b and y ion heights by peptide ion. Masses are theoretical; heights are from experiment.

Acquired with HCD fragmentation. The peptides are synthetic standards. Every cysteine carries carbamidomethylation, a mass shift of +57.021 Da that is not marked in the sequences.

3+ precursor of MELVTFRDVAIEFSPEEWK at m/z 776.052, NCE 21
261.090 85.2 = b2; 333.192 15.0 = y2; 374.174 49.3 = b3; 461.719 14.9 = y7++; 462.235 16.1 = y3; 473.243 26.0 = b4; 546.281 12.8 = b9++; 581.800 67.1 = b10++; 582.782 36.6 = y9++; 638.342 30.0 = b11++
688.330 64.6 = y5; 702.863 58.9 = b12++; 775.362 70.5 = y6; 819.913 18.7 = b14++; 876.933 15.2 = y14++; 922.430 100.0 = y7; 927.457 75.1 = y15++; 976.991 69.7 = y16++; 1033.533 95.5 = y17++; 1051.473 73.2 = y8
1162.593 48.7 = b10; 1164.557 39.1 = y9; 1275.677 27.9 = b11

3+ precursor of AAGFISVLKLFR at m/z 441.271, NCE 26
143.081 24.4 = b2; 175.119 3.3 = y1; 200.103 3.1 = b3; 282.187 1.2 = y4++; 322.187 4.3 = y2; 338.729 1.7 = y5++; 388.263 2.8 = y6++; 431.779 19.6 = y7++; 435.271 10.1 = y3; 488.321 28.1 = y8++
561.855 8.7 = y9++; 563.366 11.2 = y4; 590.366 100.0 = y10++; 625.885 30.6 = y11++; 676.450 19.3 = y5; 775.519 9.3 = y6; 862.551 36.9 = y7; 975.635 6.4 = y8

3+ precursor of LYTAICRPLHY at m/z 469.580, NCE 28
182.081 6.6 = y1; 277.155 8.8 = b2; 319.140 9.8 = y2; 378.202 1.1 = b3; 423.208 1.3 = y6++; 432.224 0.6 = y3; 479.750 12.3 = y7++; 515.269 16.5 = y8++; 529.277 3.6 = y4; 565.792 100.0 = y9++
647.324 38.3 = y10++; 685.378 2.6 = y5; 845.409 12.2 = y6; 958.493 9.4 = y7; 975.508 2.3 = b8; 1029.530 5.1 = y8; 1130.578 0.7 = y9

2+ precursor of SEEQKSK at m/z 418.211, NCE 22
147.113 30.4 = y1; 217.082 58.9 = b2; 234.145 11.5 = y2; 310.174 9.2 = y5++; 374.695 27.6 = y6++; 490.298 13.9 = y4; 619.341 100.0 = y5

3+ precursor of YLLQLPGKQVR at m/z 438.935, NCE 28
175.119 2.7 = y1; 265.674 0.1 = y4++; 274.187 1.0 = y2; 277.155 16.8 = b2; 294.185 0.6 = y5++; 342.711 22.1 = y6++; 390.239 1.4 = b3; 399.253 18.8 = y7++; 402.246 3.0 = y3; 463.283 13.7 = y8++
518.297 1.0 = b4; 519.825 100.0 = y9++; 530.341 1.1 = y4; 576.367 38.6 = y10++; 587.362 5.5 = y5; 631.381 0.2 = b5; 684.415 79.2 = y6; 797.499 19.1 = y7; 925.558 3.4 = y8

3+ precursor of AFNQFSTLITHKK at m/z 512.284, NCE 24
147.113 3.9 = y1; 219.113 14.3 = b2; 313.703 1.0 = y5++; 333.156 2.2 = b3; 412.267 1.7 = y3; 420.769 1.0 = y7++; 461.214 1.2 = b4; 464.285 3.4 = y8++; 513.314 5.2 = y4; 537.819 10.5 = y9++
601.848 12.0 = y10++; 626.398 3.4 = y5; 630.822 0.8 = b11++; 658.870 100.0 = y11++; 732.404 12.2 = y12++; 739.482 1.1 = y6; 796.362 0.7 = b7; 840.530 1.5 = y7; 927.562 3.4 = y8; 1074.631 3.7 = y9

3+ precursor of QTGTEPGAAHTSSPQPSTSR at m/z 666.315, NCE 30
230.114 10.9 = b2; 274.145 5.7 = y5++; 526.244 4.9 = b11++; 547.283 28.3 = y5; 592.786 7.1 = y11++; 692.334 6.0 = y14++; 740.861 100.0 = y15++; 772.395 25.0 = y7; 855.906 5.9 = y17++; 859.427 6.2 = y8
884.416 26.3 = y18++; 934.940 9.8 = y19++; 946.459 15.8 = y9; 1047.506 15.1 = y10

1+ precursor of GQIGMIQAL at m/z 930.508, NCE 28
132.102 7.8 = y1; 186.087 28.1 = b2; 299.171 24.3 = b3; 331.198 32.2 = y3; 356.193 19.7 = b4; 444.282 19.1 = y4; 487.233 100.0 = b5; 575.322 5.0 = y5; 600.317 73.3 = b6; 632.344 7.3 = y6
728.376 30.8 = b7; 745.428 18.0 = y7; 799.413 66.4 = b8